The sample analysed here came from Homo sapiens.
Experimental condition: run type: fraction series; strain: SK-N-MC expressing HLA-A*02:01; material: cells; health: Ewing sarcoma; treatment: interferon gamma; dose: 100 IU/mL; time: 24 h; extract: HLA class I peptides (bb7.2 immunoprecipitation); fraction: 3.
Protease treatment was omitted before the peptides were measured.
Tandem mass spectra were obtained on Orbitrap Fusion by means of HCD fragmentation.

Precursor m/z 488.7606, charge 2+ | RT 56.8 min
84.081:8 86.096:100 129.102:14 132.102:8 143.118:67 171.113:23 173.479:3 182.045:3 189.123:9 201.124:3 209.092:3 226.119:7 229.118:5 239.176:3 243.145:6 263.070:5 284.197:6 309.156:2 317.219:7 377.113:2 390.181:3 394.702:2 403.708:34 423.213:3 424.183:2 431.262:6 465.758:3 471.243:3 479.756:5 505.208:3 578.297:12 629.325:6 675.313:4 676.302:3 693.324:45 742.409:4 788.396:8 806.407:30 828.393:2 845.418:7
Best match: GLLDM(ox)NKGL
Reliability: 99%
Close rivals: -
Calculated monoisotopic mass: 975.5059 Da
Explained intensity: 91%
Backbone bonds with an ion: 7 of 8
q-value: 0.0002
From protein: ERI1 exoribonuclease 3 (ERI3, O43414)
Organism: Homo sapiens
Measured neutral mass: 975.507 Da
Order not shown by the fragments: G1-L2
Labelled peaks: Imm-K-NH3 = 84.081; Imm-L/I = 86.096; y1+ = 132.102; a2+ = 143.118; b2+ = 171.113; y2+ = 189.123; LD-CO internal = 201.124; LD internal = 229.118; NK internal = 243.145; DM(ox) internal = 263.070; b3+ = 284.197; y3+ = 317.219; DM(ox)N internal = 377.113; M(ox)NK internal = 390.181; b7++ = 394.702; y7++ = 403.708; b8++ = 423.213; y4+ = 431.262; parent-H2O++ = 479.756; DM(ox)NK internal = 505.208; y5+ = 578.297; y6-CH4SO+ = 629.325; y6-H2O+ = 675.313; y6-NH3+ = 676.302; y6+ = 693.324; y7-CH4SO+ = 742.409; b7+ = 788.396; y7+ = 806.407; b8-NH3+ = 828.393; b8+ = 845.418